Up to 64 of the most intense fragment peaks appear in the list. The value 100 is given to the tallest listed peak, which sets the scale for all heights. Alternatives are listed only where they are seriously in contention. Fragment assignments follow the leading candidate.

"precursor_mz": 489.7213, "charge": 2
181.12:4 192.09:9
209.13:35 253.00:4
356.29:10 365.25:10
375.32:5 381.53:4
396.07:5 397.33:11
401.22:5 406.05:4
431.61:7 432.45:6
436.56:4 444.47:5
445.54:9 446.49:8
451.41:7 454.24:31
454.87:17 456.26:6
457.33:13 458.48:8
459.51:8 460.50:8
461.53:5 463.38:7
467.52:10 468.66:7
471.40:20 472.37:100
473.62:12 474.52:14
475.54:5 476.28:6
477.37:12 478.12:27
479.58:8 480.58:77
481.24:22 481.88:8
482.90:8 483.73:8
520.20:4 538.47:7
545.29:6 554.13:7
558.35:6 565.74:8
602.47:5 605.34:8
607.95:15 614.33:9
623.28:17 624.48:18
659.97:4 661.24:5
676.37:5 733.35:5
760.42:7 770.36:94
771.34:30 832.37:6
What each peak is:
mz,ion
365.25,y3 +SMK
623.28,y5 +EE
770.36,y6 +F
454.24,y7++ +H
209.13,b2 +AH
356.29,b3 +F
614.33,b5 +EE
832.37,b7 +SM
476.28,y4-H2O
605.34,y5-H2O
181.12,a2
480.58,p-H2O++
771.34,y6 M+1
Proposed sequence: AHFEESMK [almost certain, 98%]
Modifications: none | Bonds covered: 5 of 7 | Neutral mass: 977.428 Da

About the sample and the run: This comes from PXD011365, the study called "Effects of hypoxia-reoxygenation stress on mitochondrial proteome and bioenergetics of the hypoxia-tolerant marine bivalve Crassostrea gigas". Sample from Magallana gigas. Sample details: material: gill mitochondria; extract: phosphoprotein-enriched mitochondrial proteins. Peptides were generated by digestion with trypsin. Low-resolution MS/MS; allow 0.5 m/z on fragment masses.